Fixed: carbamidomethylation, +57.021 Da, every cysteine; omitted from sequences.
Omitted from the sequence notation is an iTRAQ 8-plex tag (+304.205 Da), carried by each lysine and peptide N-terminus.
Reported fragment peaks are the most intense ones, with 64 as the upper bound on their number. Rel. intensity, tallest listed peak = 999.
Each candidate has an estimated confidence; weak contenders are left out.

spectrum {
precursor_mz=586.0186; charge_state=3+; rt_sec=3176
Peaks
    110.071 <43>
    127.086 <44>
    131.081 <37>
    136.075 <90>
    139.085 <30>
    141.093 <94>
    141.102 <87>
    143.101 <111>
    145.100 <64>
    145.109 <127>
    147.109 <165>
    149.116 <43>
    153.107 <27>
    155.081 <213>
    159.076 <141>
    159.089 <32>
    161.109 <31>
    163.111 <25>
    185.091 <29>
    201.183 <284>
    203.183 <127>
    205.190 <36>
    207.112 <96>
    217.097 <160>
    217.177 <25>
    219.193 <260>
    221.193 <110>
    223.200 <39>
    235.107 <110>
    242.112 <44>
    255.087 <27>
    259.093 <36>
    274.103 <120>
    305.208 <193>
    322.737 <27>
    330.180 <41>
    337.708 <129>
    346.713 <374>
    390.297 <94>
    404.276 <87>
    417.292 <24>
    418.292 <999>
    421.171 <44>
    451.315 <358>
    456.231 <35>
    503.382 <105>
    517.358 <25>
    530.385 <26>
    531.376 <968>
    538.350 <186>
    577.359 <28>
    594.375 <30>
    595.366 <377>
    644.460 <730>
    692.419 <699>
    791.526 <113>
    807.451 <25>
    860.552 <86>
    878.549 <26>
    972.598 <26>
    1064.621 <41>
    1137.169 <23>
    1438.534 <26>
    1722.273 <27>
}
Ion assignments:
mz,ion
451.315,y1 +K
538.350,y2 +S
595.366,y3 +G
692.419,y4 +P
346.713,y4^2
807.451,y5 +D
418.292,b1 +L
531.376,b2 +I
644.460,b3 +I
791.526,b4 +F
1064.621,b7 +SAD
577.359,y3-18
337.708,y4-18^2
860.552,b5-18
390.297,a1
503.382,a2
127.086,PG-28 internal
131.081,SA-28 internal
155.081,PG internal
159.076,SA internal
207.112,FS-28 internal
217.097,FS-18 internal
235.107,FS internal
242.112,PGS internal
274.103,SAD internal
421.171,FSAD internal
305.208,intact tag
Best match: LIIFSADPGSK
Certainty: 0.99
Modified residues: only the fixed ones; Formula: C67[13C]14H134N18[15N]2O22; Calculated monoisotopic mass: 1755.0392 Da; Bond coverage: 9 of 10; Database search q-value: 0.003; Measured neutral mass: 1755.034 Da; Residues whose order the peaks leave open: S5-A6

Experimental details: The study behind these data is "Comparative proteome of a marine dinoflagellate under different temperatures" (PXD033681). The material is from Prorocentrum donghaiense. The study asks how temperature changes the proteome of the marine dinoflagellate Prorocentrum donghaiense. Cultures were acclimated semi-continuously at 19, 22, 25 and 28 °C, and two biological replicates per temperature were combined in one iTRAQ 8-plex set that was fractionated before LC-MS/MS. Sample conditions: material: cells; medium: K medium in filtered seawater (30 psu); itraq mix: 19, 22, 25 and 28 °C, two biological replicates each. Protein cleavage by trypsin. Spectra were acquired by HCD fragmentation; the instrument was Q Exactive.